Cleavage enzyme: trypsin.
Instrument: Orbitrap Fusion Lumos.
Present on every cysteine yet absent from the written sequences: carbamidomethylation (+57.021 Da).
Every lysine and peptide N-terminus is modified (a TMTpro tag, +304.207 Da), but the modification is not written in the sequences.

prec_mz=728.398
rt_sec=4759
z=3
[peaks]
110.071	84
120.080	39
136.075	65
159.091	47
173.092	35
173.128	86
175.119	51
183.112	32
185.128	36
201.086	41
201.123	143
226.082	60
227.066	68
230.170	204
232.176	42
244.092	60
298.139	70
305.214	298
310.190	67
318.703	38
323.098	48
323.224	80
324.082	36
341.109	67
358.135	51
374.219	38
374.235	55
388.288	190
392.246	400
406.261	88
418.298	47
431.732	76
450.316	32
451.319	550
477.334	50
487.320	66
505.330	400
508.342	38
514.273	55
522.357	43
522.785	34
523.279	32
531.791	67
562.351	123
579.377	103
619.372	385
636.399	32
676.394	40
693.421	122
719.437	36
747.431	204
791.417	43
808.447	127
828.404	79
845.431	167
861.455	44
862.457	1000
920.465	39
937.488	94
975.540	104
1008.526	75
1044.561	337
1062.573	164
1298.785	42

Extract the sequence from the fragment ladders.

The precursor appears at m/z 728.398 with charge 3+; its neutral mass is 2182.172 Da.

y ions, from the C-terminus, starting at water plus a proton (19.018):
y1 451.319: +432.301 = K(+304.21)
y2 579.377: +128.058 = Q
y3 693.421: +114.044 = N
y4 808.447: +115.026 = D
y5 937.488: +129.041 = E
y6 1008.526: +71.038 = A
Mass difference, last y ion to MH+: 1174.65 = unidentified residues

b ladder, read from the N-terminal end, beginning with a proton (1.007):
b1 392.246: +391.239 = S with the terminal +304.21
b2 505.330: +113.084 = L/I
b3 619.372: +114.042 = N
b4 747.431: +128.059 = Q
b5 862.457: +115.026 = D
b6 975.540: +113.083 = L/I
b7 1062.573: +87.033 = S

Joining the ladders at b 1062.573 and y 1008.526: 113.09 = L/I

For the matched peptide, SLNQDISLAEDNQK, the calculated mass is 2182.173 Da. Caveat: nothing in these steps tells L from I.

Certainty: 99%
Annotation: {"internal AE-CO": 173.09, "internal IS-CO": 173.13, "internal IS-H2O": 183.11, "internal LA": 185.13, "internal AE": 201.09, "internal IS": 201.12, "internal QD": 244.09, "intact tag": 305.21, "internal NQD": 358.14, "b1+": 392.25, "y1+": 451.32, "a2+": 477.33, "b2-H2O+": 487.32, "b2+": 505.33, "y2-NH3+": 562.35, "y2+": 579.38, "b3+": 619.37, "y3-NH3+": 676.39, "y3+": 693.42, "a4+": 719.44, "b4+": 747.43, "y4-NH3+": 791.42, "y4+": 808.45, "b5-NH3+": 845.43, "b5+": 862.46, "y5-NH3+": 920.47, "y5+": 937.49, "b6+": 975.54, "y6+": 1008.53, "b7-H2O+": 1044.56, "b7+": 1062.57}